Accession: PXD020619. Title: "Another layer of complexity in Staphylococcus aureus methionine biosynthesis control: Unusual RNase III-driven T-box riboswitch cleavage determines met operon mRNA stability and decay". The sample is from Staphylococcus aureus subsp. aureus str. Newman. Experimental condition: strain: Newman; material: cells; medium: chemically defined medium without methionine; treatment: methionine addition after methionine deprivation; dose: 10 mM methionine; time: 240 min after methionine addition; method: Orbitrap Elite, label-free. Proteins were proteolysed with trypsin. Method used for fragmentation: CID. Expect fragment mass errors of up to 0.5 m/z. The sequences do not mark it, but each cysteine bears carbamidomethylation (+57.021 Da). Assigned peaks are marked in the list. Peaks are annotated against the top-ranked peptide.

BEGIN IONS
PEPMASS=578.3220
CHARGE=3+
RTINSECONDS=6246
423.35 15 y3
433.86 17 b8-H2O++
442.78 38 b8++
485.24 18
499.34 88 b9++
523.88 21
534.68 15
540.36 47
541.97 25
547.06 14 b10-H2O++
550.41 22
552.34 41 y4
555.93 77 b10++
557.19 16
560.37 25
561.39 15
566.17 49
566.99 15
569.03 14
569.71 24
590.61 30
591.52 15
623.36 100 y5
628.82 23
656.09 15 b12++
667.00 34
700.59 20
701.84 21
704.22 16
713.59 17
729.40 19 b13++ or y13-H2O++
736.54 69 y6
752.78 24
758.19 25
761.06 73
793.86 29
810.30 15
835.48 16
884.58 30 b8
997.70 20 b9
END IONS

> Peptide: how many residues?
Residue count: 15.

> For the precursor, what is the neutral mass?
Computed: 1731.944 Da. Method: (m/z − 1.00728) × 3.

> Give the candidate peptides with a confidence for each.
1. TRIPLSSEILAEFEK	99%

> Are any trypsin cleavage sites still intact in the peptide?
Yes, 1: after R2.

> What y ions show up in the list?
y3, y4, y5 and y6.